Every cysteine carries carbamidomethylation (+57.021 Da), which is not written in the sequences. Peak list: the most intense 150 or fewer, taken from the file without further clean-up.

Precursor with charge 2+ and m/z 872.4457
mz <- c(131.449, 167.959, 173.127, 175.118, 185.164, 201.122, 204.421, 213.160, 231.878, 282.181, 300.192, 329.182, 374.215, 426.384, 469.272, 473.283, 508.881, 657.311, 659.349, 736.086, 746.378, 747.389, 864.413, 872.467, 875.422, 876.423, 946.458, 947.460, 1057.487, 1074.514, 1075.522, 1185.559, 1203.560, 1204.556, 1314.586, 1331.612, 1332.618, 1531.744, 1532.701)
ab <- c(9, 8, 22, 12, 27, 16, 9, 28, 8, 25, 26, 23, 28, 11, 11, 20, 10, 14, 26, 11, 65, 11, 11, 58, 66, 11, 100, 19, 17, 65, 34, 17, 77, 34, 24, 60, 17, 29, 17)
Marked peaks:
y1	175.118
y3	374.215
y4	473.283
y6	659.349
y7	746.378
y8	875.422
y9	946.458
y10	1074.514
y11	1203.560
y12	1331.612
y14	1531.744
b2	213.160
b3	300.192
y10-NH3	1057.487
y11-H2O	1185.559
y12-NH3	1314.586
y12-H2O(2+)	657.311
b3-H2O	282.181
a2	185.164
int. SL-CO	173.127
int. SL	201.122
int. SLQ	329.182
y8 isotope	876.423
y9 isotope	947.460
y10 isotope	1075.522
y11 isotope	1204.556
y12 isotope	1332.618
Proposed sequence: LVSLQEQAESGEVAQR
Est. probability: 99%
Other possibilities: none found
Modified residues: none
Elemental formula: C72H122N22O28
Precursor error: -1.7 ppm
Backbone bonds with an ion: 12 of 15
Precursor neutral mass: 1742.877 Da
Order not shown by the fragments: L1-V2, G11-E12, A14-Q15

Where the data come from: Proteolytic enzyme: trypsin. Acquisition details: instrument Q Exactive HF, fragmentation HCD.